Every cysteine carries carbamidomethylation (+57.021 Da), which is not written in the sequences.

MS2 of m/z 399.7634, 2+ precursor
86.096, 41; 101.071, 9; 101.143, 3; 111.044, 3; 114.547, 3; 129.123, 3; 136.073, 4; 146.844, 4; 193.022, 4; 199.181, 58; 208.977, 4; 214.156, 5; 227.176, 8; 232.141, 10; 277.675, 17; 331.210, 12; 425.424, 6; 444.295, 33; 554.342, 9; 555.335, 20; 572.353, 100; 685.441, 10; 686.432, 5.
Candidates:
- LIQLVGR	high
Modifications: none
Chemical formula: C36H67N11O9
Monoisotopic mass: 797.5123 Da
Error: -0.1 ppm
Backbone bonds with an ion: 5 of 6
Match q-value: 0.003
Protein: Orc1-like AAA ATPase domain-containing protein (FEAC_20330, A0A0D8FSQ2)
Organism: Ferrimicrobium acidiphilum
Precursor neutral mass: 797.512 Da
Specificity: one end was not made by the enzyme
Residues whose order the peaks leave open: G6-R7
Ion assignments:
* 86.096 = imm(L/I)
* 101.071 = imm(Q)
* 199.181 = a2
* 227.176 = b2
* 232.141 = y2
* 331.210 = y3
* 444.295 = y4
* 572.353 = y5
* 685.441 = y6

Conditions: The specimen is from Ferrimicrobium acidiphilum DSM 19497. Sample conditions: strain: DSM 19497; material: cells. The peptides result from digestion with trypsin. Mass spectrometer: Orbitrap Fusion. Fragmentation method: HCD.